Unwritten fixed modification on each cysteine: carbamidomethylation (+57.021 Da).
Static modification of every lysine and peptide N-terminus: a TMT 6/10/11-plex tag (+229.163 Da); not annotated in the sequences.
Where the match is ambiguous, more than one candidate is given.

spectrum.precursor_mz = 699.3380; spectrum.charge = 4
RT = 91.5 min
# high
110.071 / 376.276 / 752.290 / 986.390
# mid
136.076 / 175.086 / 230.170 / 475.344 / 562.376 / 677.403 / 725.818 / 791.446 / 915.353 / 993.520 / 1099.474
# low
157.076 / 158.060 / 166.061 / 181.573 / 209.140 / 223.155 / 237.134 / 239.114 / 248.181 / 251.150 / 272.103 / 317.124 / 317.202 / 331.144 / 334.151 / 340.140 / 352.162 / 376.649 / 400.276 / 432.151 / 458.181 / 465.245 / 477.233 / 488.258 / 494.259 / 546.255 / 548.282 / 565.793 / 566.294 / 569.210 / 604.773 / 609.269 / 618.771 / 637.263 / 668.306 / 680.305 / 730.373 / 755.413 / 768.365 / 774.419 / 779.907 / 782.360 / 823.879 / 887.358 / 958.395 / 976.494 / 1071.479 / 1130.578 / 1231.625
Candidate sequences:
1) SCCDYALHVDITHW(+15.99)NDSVK (fairly high, 90%)
Formula: C115[13C]8H186N30[15N]2O38S2; Calculated monoisotopic mass: 2793.3256 Da; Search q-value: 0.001; From protein: Dihydropyrimidinase-related protein 3 (Dpysl3, Q62188); Residues: 131-149; Measured neutral mass: 2793.323 Da; Residues whose order the peaks leave open: none
Fragment assignments: 110.07 -> imm(H); 136.08 -> imm(Y); 209.14 -> internal HV-CO; 223.16 -> internal LH-CO; 230.17 -> whole tag; 237.13 -> internal HV; 239.11 -> internal TH; 251.15 -> internal LH; 317.12 -> internal W(+15.99)N; 317.20 -> b1; 340.14 -> internal HW(+15.99); 352.16 -> internal HVD; 376.28 -> y1; 432.15 -> internal W(+15.99)ND; 465.25 -> internal LHVD; 475.34 -> y2; 477.23 -> b2; 488.26 -> y6-H2O++; 562.38 -> y3; 565.79 -> y7++; 569.21 -> internal HW(+15.99)ND; 609.27 -> a3; 618.77 -> b8++; 637.26 -> b3; 668.31 -> b9++; 677.40 -> y4; 725.82 -> b10++; 730.37 -> y10++; 752.29 -> b4; 774.42 -> y5-NH3; 779.91 -> y11++; 782.36 -> b11++; 791.45 -> y5; 823.88 -> b12-H2O++; 887.36 -> a5; 915.35 -> b5; 958.40 -> a6; 976.49 -> y6-NH3; 986.39 -> b6; 993.52 -> y6; 1071.48 -> a7; 1099.47 -> b7; 1130.58 -> y7; 1231.63 -> y8

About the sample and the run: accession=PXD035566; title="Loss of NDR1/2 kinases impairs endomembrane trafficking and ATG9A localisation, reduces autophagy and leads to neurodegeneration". The sample under study is from Mus musculus. Recorded for this sample: strain: C57BL/6J background; material: hippocampus; time: postnatal day 20; extract: total proteome (phospho-enrichment flow-through), high-pH reversed-phase fraction; tmt mix: 5 control and 5 Ndr1/2 double knockout hippocampi; fraction: high-pH fraction 4. The proteins underwent trypsin digestion. Fragmentation by HCD; spectra measured on Orbitrap Eclipse.